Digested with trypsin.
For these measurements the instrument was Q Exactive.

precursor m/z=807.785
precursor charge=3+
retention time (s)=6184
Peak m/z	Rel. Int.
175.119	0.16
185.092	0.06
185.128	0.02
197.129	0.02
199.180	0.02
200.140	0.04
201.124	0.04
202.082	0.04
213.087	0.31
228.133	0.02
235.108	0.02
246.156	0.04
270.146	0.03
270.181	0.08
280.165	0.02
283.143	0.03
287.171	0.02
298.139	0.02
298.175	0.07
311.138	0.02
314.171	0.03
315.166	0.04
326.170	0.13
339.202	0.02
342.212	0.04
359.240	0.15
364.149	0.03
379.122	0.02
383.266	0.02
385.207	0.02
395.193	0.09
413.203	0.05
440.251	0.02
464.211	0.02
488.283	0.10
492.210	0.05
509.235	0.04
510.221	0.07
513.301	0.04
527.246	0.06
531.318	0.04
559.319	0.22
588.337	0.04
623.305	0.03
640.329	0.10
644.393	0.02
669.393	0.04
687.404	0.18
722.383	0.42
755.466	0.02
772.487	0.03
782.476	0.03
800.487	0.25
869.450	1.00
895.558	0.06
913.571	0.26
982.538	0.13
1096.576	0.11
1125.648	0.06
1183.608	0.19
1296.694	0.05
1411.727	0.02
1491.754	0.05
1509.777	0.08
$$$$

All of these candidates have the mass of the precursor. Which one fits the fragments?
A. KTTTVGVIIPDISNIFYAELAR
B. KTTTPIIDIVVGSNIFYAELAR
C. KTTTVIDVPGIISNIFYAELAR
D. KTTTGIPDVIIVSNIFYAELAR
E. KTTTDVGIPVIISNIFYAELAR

Option A: KTTTVGVIIPDISNIFYAELAR. Number of matched b and y ions: 19 for A, 12 for B, 15 for C, 11 for D and 13 for E.

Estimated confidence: confident, 99%
Peaks accounted for: 175.119 y1, 246.156 y2, 359.240 y3, 488.283 y4, 559.319 y5, 280.165 y5²⁺, 722.383 y6, 869.450 y7, 982.538 y8, 1096.576 y9, 1183.608 y10, 1296.694 y11, 1411.727 y12, 531.318 b5, 588.337 b6, 687.404 b7, 800.487 b8, 913.571 b9, 1125.648 b11, 342.212 y3-NH3, 1491.754 y13-NH3, 314.171 b3-NH3, 513.301 b5-H2O, 669.393 b7-H2O, 782.476 b8-H2O, 895.558 b9-H2O, 185.092 int. PD-CO, 185.128 int. LA, 200.140 int. NI-CO, 201.124 int. TV, 202.082 int. SN, 213.087 int. PD, 228.133 int. NI, 235.108 int. YA, 270.181 int. GVI, 283.143 int. FY-CO, 311.138 int. FY, 315.166 int. ISN, 326.170 int. IPD, 364.149 int. YAE, 383.266 int. GVII, 385.207 int. AELA, 413.203 int. PDIS, 527.246 int. PDISN, 640.329 int. PDISNI